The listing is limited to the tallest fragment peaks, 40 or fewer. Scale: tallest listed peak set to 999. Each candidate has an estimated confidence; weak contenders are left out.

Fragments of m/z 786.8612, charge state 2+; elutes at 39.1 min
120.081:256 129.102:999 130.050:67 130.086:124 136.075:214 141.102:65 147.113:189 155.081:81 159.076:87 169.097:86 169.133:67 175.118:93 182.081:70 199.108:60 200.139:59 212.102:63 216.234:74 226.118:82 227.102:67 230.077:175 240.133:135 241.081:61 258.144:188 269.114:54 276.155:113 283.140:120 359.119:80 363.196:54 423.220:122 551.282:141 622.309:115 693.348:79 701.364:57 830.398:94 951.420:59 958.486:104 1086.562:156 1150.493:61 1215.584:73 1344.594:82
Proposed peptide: KTGDGYEEAAGAFEK, fairly confident
Elemental formula: C68H101N17O26
Precursor mass error: -1.6 ppm
Backbone bonds with an ion: 6 of 14
Annotated peaks: 120.081 -> Imm-F, 129.102 -> y1-H2O, 130.086 -> y1-NH3, 136.075 -> Imm-Y, 147.113 -> y1, 230.077 -> int. GDG, 258.144 -> y2-H2O, 276.155 -> y2, 423.220 -> y3, 551.282 -> y5, 622.309 -> y6, 693.348 -> y7, 951.420 -> b9, 1150.493 -> b12

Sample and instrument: Conditions of this sample: material: conidial surface peptides (trypsin shaving); medium: potato dextrose agar. The protease used was trypsin. The experiment used Q Exactive HF as its mass spectrometer.